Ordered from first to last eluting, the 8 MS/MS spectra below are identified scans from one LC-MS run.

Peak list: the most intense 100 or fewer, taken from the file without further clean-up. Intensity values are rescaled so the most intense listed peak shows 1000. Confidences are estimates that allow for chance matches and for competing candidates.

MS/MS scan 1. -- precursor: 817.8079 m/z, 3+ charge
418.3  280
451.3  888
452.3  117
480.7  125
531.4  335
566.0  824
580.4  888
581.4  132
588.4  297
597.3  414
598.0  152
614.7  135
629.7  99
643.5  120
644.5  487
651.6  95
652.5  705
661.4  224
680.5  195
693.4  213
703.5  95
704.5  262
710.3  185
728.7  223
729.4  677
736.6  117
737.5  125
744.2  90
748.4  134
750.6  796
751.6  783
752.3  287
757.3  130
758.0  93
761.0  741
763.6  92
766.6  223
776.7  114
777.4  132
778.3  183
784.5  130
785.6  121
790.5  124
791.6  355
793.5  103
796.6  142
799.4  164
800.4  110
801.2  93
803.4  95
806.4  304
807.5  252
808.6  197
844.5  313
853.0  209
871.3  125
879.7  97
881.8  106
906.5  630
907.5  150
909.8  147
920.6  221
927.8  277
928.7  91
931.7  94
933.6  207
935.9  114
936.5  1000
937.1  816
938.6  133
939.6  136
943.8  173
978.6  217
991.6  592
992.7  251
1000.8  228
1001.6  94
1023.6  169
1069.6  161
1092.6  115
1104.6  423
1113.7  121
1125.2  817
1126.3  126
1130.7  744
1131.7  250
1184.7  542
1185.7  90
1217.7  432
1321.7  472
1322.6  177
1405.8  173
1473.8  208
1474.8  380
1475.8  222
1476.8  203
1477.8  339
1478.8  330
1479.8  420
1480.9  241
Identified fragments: 451.3 [y1], 452.3 [y1+i], 566.0 [y7^2], 580.4 [y2], 581.4 [y2+i], 597.3 [b9^2], 652.5 [b10-H2O^2], 661.4 [b10^2], 680.5 [y9^2], 693.4 [y3], 737.5 [y10^2], 766.6 [b12^2], 790.5 [y4-NH3], 920.6 [y5], 936.5 [b15^2], 978.6 [b7], 1092.6 [b8], 1130.7 [y7], 1131.7 [y7+i], 1321.7 [b10], 1322.6 [b10+i], 1473.8 [y10]
Proposed peptides: {"(tmtpro)-ALASMSLNTQPILNLEK(tmtpro)": 0.99}
Share of listed intensity explained: 30%
Backbone bonds with an ion: 8 of 16
Stretches of unproven order: A1-L7, P11-I12, L13-N14

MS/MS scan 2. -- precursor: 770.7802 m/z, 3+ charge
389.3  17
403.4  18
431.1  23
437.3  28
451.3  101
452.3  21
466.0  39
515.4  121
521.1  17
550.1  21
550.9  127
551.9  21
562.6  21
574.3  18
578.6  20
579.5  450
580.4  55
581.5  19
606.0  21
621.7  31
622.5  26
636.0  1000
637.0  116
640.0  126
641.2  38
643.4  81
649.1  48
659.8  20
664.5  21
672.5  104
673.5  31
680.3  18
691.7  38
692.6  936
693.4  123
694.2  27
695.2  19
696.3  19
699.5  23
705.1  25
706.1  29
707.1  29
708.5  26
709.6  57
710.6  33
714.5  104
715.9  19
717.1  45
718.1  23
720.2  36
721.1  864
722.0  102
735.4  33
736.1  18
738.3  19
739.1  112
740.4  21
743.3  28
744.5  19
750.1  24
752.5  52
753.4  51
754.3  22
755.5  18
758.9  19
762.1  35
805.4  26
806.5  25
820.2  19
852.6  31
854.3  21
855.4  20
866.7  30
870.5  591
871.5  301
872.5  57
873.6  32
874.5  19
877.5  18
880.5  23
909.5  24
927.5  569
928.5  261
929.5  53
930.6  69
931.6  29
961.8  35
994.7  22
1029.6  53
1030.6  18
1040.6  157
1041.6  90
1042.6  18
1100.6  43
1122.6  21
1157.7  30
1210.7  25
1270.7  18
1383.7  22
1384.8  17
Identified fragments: 515.4 [b8^2], 550.9 [b9^2], 579.5 [b10^2], 606.0 [y11^2], 636.0 [b11^2], 672.5 [y5], 673.5 [y5+i], 692.6 [b12^2], 721.1 [b13^2], 870.5 [y7], 871.5 [y7+i], 927.5 [y8], 928.5 [y8+i], 930.6 [b7], 931.6 [b7+i], 1029.6 [b8], 1030.6 [b8+i], 1040.6 [y9], 1041.6 [y9+i], 1100.6 [b9], 1157.7 [b10], 1210.7 [y11], 1270.7 [b11], 1383.7 [b12], 1384.8 [b12+i]
Proposed peptides: {"(tmtpro)-GLVNNAGVAGIIGPTPWLTR": 0.99}
Share of listed intensity explained: 69%
Backbone bonds with an ion: 8 of 19
Stretches of unproven order: G1-G7, P14-T15, P16-R20

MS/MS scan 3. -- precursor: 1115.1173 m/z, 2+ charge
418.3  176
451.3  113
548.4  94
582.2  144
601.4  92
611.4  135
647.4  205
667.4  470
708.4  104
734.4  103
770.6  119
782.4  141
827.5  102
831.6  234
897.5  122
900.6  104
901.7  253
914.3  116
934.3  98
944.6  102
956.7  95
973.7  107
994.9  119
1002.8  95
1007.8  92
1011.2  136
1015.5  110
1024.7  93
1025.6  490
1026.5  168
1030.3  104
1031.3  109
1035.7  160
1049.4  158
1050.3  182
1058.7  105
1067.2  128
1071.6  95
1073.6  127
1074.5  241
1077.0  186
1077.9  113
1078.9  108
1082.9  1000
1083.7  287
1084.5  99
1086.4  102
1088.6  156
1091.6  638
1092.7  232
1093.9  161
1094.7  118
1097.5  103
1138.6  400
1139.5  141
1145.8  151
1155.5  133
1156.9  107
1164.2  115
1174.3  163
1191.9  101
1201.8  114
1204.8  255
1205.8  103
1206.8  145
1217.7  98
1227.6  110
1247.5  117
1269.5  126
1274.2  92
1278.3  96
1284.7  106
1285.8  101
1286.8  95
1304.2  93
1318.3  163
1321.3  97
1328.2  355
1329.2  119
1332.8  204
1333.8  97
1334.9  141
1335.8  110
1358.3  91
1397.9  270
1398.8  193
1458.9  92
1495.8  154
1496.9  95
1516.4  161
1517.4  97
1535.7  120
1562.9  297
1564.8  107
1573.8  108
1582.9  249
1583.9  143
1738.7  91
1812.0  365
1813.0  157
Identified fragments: 418.3 [b1], 647.4 [b3], 667.4 [y5], 734.4 [b4], 782.4 [y6], 897.5 [b5], 1025.6 [b6], 1026.5 [b6+i], 1073.6 [y9-H2O], 1091.6 [y9], 1092.7 [y9+i], 1138.6 [b7], 1139.5 [b7+i], 1204.8 [y10], 1205.8 [y10+i], 1217.7 [b8-H2O], 1332.8 [y11], 1333.8 [y11+i], 1334.9 [b9], 1335.8 [b9+i], 1495.8 [y12], 1496.9 [y12+i], 1562.9 [b11], 1582.9 [y13], 1583.9 [y13+i], 1812.0 [y15], 1813.0 [y15+i]
Proposed peptides: {"(tmtpro)-LTQSYQLPVLDTMFLR": 0.99}
Share of listed intensity explained: 36%
Backbone bonds with an ion: 9 of 15
Stretches of unproven order: T2-Q3, P8-V9, T12-R16

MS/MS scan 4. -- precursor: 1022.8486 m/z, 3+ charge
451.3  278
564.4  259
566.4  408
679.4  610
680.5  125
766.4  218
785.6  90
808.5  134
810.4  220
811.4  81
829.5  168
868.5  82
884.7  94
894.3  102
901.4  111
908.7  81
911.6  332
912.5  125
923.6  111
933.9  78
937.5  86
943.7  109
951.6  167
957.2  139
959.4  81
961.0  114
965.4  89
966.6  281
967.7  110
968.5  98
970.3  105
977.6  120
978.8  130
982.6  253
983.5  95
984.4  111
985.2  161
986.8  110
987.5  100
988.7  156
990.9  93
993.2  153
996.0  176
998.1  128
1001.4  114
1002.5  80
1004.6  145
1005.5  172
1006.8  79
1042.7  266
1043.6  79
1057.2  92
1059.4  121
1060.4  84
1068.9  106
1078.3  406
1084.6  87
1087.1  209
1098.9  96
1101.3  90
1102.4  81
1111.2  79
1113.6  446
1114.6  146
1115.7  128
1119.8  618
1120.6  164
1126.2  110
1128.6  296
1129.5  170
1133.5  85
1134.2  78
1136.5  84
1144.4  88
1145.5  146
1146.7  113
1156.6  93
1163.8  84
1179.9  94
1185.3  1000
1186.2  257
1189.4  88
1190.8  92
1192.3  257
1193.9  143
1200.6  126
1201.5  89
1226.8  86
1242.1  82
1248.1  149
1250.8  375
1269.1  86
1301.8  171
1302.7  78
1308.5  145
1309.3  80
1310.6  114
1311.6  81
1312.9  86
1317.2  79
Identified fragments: 451.3 [y1], 566.4 [y2], 679.4 [y3], 680.5 [y3+i], 766.4 [b4], 810.4 [y4], 811.4 [y4+i], 911.6 [y5], 912.5 [y5+i], 933.9 [y13^2], 961.0 [b14^2], 966.6 [b6], 967.7 [b6+i], 982.6 [y6], 983.5 [y6+i], 1042.7 [b15^2], 1078.3 [b16^2], 1113.6 [b7], 1114.6 [b7+i], 1119.8 [b17-H2O^2], 1128.6 [b17^2 or y7-NH3], 1145.5 [y7], 1146.7 [y7+i], 1185.3 [b18-H2O^2], 1200.6 [b8], 1201.5 [b8+i], 1250.8 [b19^2], 1301.8 [b9], 1302.7 [b9+i]
Proposed peptides: {"(tmtpro)-GQLYSLFSTGC(cam)C(cam)LEYATMLDK(tmtpro) picked at isotope +1": 0.99}
Share of listed intensity explained: 48%
Backbone bonds with an ion: 12 of 20
Stretches of unproven order: G1-Y4, S5-L6, G10-E14

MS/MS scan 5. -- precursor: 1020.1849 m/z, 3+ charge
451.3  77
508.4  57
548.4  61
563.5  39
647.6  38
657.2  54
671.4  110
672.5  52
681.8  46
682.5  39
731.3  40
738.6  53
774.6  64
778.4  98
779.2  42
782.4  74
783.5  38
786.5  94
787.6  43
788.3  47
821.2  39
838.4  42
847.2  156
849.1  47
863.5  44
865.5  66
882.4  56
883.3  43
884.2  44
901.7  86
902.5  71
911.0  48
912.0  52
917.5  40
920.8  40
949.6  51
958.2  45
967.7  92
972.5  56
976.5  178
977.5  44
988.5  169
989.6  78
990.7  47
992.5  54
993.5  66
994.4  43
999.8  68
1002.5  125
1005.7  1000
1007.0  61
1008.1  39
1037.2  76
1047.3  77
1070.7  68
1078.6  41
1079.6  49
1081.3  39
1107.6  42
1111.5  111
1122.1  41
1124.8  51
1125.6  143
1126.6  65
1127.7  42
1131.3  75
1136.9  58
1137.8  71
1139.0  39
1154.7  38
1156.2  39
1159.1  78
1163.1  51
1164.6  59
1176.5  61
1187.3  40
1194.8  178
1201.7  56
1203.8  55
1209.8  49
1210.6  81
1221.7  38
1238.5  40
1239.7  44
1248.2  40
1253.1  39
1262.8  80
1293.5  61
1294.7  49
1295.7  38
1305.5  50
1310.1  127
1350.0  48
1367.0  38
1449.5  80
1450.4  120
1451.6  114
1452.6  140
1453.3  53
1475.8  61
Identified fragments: 451.3 [y1], 671.4 [y3], 672.5 [y3+i], 778.4 [b4], 779.2 [b4+i], 786.5 [y4], 787.6 [y4+i], 847.2 [b12^2], 967.7 [b14^2], 988.5 [y6], 989.6 [y6+i], 1079.6 [b16^2], 1125.6 [y7], 1126.6 [y7+i], 1164.6 [b7], 1194.8 [b18^2], 1475.8 [b10-H2O]
Proposed peptides: {"(tmtpro)-C(cam)ALESWLESLQAQLHSDDYGK(tmtpro)": 0.99}
Share of listed intensity explained: 21%
Backbone bonds with an ion: 9 of 20
Stretches of unproven order: C1-E4, S5-L7, E8-A12, Q13-L14, Y19-G20

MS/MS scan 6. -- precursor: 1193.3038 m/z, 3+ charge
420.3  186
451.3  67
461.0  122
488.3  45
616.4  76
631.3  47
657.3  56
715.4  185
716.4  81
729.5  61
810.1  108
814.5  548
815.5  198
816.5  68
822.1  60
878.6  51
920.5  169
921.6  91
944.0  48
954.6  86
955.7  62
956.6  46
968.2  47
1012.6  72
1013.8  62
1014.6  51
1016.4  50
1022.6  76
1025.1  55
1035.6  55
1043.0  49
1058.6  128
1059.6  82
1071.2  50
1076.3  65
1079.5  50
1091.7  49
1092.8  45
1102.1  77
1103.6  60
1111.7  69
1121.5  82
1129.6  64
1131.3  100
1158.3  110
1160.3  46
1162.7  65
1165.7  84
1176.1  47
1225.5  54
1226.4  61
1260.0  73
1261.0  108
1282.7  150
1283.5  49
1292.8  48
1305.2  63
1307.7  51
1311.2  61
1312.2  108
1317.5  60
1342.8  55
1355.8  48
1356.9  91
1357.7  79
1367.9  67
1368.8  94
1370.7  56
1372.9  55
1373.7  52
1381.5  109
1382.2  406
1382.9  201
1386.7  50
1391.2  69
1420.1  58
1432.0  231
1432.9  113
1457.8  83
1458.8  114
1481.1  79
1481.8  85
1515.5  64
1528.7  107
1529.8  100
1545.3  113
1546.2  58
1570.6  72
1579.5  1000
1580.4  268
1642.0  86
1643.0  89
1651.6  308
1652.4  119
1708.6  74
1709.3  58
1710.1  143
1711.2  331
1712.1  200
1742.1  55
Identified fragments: 420.3 [b1], 461.0 [y5^2], 488.3 [y4], 616.4 [b3], 715.4 [b4], 716.4 [b4+i], 729.5 [y10^2], 814.5 [b5], 815.5 [b5+i], 920.5 [y5], 921.6 [y5+i], 954.6 [y23^3], 968.2 [b15^2], 1058.6 [b7], 1059.6 [b7+i], 1356.9 [y9], 1357.7 [y9+i], 1381.5 [y22^2], 1457.8 [y10], 1528.7 [y11], 1529.8 [y11+i], 1642.0 [y12 or b25-H2O^2]
Proposed peptides: {"(tmtpro)-DPVVVPFPTMTFAEVLATYGTDK(tmtpro)PDTR picked at isotope +2": 0.99}
Share of listed intensity explained: 26%
Backbone bonds with an ion: 11 of 26
Stretches of unproven order: P2-V3, P6-F7, P8-V15, Y19-D22, P24-R27

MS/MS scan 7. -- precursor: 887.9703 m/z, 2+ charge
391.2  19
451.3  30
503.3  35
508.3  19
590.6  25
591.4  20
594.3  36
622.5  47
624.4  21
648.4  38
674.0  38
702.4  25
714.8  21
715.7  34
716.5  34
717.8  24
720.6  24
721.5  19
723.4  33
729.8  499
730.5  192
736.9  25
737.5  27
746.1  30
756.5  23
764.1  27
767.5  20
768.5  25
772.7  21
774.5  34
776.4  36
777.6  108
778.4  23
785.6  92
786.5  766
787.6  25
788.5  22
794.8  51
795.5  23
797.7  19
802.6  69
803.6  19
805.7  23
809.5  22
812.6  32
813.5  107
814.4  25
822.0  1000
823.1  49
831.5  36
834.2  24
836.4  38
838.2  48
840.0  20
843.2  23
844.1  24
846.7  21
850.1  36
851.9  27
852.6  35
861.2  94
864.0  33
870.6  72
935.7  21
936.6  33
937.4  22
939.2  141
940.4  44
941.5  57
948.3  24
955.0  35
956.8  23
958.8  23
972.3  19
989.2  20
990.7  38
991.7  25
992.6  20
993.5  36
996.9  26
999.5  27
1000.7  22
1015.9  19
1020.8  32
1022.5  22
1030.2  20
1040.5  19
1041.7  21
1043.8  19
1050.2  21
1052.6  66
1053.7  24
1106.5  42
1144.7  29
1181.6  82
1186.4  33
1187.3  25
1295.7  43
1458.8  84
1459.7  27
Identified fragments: 503.3 [b2], 594.3 [y5], 723.4 [y6], 776.4 [b4], 836.4 [y7], 999.5 [y8], 1052.6 [b6], 1053.7 [b6+i], 1181.6 [b7], 1295.7 [b8], 1458.8 [b9], 1459.7 [b9+i]
Proposed peptides: {"(tmtpro)-VVSWYLENYLAN": 0.90}
Share of listed intensity explained: 9%
Backbone bonds with an ion: 7 of 11
Stretches of unproven order: V1-V2, S3-W4, L10-N12

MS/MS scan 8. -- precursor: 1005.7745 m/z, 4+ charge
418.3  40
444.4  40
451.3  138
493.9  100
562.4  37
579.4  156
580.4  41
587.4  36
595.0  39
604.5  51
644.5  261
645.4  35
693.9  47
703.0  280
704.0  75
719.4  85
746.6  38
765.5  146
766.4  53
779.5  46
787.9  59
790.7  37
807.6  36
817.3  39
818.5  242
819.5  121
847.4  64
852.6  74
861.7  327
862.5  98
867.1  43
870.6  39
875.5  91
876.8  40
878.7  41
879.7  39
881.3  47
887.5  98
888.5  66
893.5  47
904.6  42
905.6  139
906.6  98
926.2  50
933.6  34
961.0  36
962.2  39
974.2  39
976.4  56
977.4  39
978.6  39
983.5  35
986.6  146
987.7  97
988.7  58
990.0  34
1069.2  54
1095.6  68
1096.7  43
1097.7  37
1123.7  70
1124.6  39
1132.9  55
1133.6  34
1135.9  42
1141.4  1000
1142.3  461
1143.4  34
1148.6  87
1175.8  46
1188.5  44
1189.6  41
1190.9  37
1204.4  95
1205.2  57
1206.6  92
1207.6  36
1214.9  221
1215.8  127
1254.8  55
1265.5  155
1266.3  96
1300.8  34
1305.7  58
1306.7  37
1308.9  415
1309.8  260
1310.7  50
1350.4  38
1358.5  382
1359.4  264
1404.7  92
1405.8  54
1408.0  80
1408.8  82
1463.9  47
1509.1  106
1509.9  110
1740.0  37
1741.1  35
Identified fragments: 418.3 [b1], 451.3 [y1], 562.4 [y2-NH3], 579.4 [y2], 580.4 [y2+i], 604.5 [b2], 703.0 [b10^2], 719.4 [b3], 765.5 [y3], 766.4 [y3+i], 818.5 [b4], 819.5 [b4+i], 878.7 [y4], 887.5 [b5-H2O], 888.5 [b5-H2O+i], 905.6 [b5], 906.6 [b5+i], 986.6 [b6-H2O], 987.7 [b6-H2O+i], 1095.6 [y6], 1096.7 [y6+i], 1141.4 [y17^2], 1206.6 [b8], 1207.6 [b8+i], 1214.9 [y18^2], 1265.5 [y19^2], 1305.7 [b9], 1306.7 [b9+i], 1308.9 [y20^2], 1358.5 [y21^2], 1404.7 [b10], 1405.8 [b10+i], 1408.0 [y22^2], 1509.1 [y24^2], 1740.0 [b13], 1741.1 [b13+i]
Proposed peptides: {"(tmtpro)-IWDVSVN(deam)SVVSTFPM(ox)GSTVLDQQLGC(cam)LWQK(tmtpro)": 0.90}
Share of listed intensity explained: 52%
Backbone bonds with an ion: 17 of 29
Stretches of unproven order: N7-S8, P14-L24, G25-C26

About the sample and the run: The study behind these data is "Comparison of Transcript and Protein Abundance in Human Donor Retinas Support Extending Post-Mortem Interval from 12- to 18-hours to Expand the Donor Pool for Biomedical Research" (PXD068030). Origin (species): Homo sapiens. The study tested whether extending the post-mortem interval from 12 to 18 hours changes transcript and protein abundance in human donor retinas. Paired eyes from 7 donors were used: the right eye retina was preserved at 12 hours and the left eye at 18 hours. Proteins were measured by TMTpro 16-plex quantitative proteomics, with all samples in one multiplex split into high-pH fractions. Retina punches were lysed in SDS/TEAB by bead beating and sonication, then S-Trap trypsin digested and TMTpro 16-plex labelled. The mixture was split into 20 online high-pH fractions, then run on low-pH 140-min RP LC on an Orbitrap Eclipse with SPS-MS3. Recorded for this sample: material: retina (macular punch inferior to fovea); mixed in multiplex: post-mortem interval 12 h and 18 h, 7 donors; fraction: high pH fraction 33% acetonitrile. Digestion: trypsin. Spectra were acquired by CID fragmentation; the instrument was Orbitrap Eclipse. The fragment scans are low resolution (about ±0.5 m/z).